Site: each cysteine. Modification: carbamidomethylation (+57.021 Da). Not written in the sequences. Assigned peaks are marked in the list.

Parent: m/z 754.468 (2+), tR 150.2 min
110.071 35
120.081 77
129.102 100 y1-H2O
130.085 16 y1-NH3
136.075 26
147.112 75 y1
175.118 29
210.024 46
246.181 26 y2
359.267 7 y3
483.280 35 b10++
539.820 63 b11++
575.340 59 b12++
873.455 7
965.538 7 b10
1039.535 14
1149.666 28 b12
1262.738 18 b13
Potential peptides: {"LRAPAGSLAQLALVK": "90%"}
Mods: none | Molecular formula: C68H122N20O18 | Calculated mass: 1506.9246 Da | Share of listed intensity explained: 65% | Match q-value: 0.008 | Protein match: Ubiquinone biosynthesis accessory factor UbiJ (ubiJ, Q88D16) | Measured neutral mass: 1506.921 Da

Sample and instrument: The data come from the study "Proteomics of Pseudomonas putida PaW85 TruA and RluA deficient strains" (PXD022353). The origin of the sample is Pseudomonas putida KT2440. Cells grown in M9 glucose + casamino acids to mid-log (OD580 ~1.0); whole-cell proteome trypsin digested; label-free LC-MS/MS on Agilent 1200 nanoLC with LTQ Orbitrap XL; MaxQuant/Perseus quantification. The digesting enzyme was trypsin. Note that the instrument was LTQ Orbitrap XL.